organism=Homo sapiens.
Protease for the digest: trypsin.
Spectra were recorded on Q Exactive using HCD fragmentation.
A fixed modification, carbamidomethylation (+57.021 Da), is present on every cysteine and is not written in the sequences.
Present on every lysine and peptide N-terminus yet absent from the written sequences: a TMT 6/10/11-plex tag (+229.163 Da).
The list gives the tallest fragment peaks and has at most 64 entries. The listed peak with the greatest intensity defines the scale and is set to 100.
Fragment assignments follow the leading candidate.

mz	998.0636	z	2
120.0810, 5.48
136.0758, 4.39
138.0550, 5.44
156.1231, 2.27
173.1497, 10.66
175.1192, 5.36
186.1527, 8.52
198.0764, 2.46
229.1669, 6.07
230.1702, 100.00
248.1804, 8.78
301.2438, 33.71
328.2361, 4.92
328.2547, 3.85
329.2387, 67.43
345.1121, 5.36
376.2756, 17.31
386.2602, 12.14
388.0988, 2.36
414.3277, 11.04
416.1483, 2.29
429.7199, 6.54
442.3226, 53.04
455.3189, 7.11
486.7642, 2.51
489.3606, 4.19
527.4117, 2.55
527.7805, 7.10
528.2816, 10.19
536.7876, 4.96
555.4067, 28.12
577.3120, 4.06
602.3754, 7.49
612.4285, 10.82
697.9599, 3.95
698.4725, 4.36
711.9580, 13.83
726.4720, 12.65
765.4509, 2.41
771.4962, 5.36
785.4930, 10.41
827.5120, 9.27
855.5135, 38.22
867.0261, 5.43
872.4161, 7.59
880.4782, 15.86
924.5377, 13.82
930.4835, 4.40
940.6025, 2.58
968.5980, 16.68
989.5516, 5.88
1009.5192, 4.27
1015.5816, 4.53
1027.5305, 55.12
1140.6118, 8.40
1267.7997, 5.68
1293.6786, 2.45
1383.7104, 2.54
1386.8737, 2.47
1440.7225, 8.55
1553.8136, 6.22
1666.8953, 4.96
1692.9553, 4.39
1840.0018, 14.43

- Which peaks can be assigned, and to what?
  930.4835	y5
1027.5305	y6 +P
1140.6118	y7 +L
1383.7104	y9 +NE
1440.7225	y10 +G
1553.8136	y11 +L
1666.8953	y12 +I
329.2387	b1 +V
442.3226	b2 +I
555.4067	b3 +L
612.4285	b4 +G
726.4720	b5 +N
855.5135	b6 +E
968.5980	b7 +L
711.9580	b9^2 +PK
785.4930	b10^2 +F
867.0261	b11^2 +Y
924.5377	b12^2 +D
1009.5192	y6-H2O
301.2438	a1
414.3277	a2
527.4117	a3
698.4725	a5
940.6025	a7
989.5516	p-NH3^2
455.3189	internal-PK
765.4509	internal-PKFY
880.4782	internal-PKFYD
120.0810	Imm-F
136.0758	Imm-Y
230.1702	tag ion

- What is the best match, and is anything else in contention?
  VILGNELPKFYDE
Confidence in the match: very strong

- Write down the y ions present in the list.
  y5, y6, y7, y9, y10, y11 and y12.

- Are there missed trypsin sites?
  Uncut after K9; total 1.

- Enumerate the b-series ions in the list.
  b1, b2, b3, b4, b5, b6, b7, b9, b10, b11 and b12.

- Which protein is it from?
  Proteasome subunit beta type-9 (PSMB9, P28065), residues 207 to 219.